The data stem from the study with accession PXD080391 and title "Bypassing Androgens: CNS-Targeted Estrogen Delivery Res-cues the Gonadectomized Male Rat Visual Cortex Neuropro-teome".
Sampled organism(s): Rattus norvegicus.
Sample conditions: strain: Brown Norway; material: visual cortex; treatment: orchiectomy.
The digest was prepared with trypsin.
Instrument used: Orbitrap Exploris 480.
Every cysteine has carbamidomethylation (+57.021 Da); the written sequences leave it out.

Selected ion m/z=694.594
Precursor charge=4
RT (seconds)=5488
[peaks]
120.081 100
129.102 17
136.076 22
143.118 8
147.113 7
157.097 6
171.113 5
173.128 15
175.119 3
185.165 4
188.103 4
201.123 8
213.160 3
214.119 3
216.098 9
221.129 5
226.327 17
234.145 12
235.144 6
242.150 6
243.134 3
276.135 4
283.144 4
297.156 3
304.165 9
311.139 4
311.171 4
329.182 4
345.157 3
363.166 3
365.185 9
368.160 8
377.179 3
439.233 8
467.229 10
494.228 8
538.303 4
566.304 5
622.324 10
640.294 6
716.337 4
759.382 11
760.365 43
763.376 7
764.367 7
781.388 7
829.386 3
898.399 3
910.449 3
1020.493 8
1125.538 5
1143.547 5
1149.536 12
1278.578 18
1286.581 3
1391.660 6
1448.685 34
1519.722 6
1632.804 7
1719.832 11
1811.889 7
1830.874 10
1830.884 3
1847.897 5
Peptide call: VGFYVNTFQSIAGLEENFHKEMSK
Confidence: confident
Mods: none
Elemental formula: C126H187N31O38S
Theoretical neutral mass: 2774.3374 Da
From protein: Myc box-dependent-interacting protein 1 (Bin1, O08839)
Protein positions: 235-258
Order not fixed by the main ion series: V1-G2, V5-T7, N17-F18
Annotation:
147.113: y1
234.145: y2
365.185: y3
494.228: y4
622.324: y5
759.382: y6
1020.493: y8
1149.536: y9
1278.578: y10
1391.660: y11
1448.685: y12
1519.722: y13
760.365: y13++
1632.804: y14
1719.832: y15
1847.897: y16
157.097: b2
304.165: b3
467.229: b4
781.388: b7
1143.547: b10
716.337: y12-NH3++
1830.874: y16-NH3
763.376: b7-H2O
764.367: b7-NH3
910.449: b8-H2O
1125.538: b10-H2O
129.102: a2
439.233: a4
143.118: internal-GL-CO
171.113: internal-GL
173.128: internal-SI-CO
188.103: internal-NT-CO
201.123: internal-SI
214.119: internal-VN
216.098: internal-NT
242.150: internal-IAG
243.134: internal-LE
276.135: internal-FQ
283.144: internal-FY-CO
311.139: internal-FY
311.171: internal-QSI-H2O
329.182: internal-QSI
345.157: internal-NTF-H2O
363.166: internal-NTF
368.160: internal-GFY
377.179: internal-YVN
120.081: immonium F
136.076: immonium Y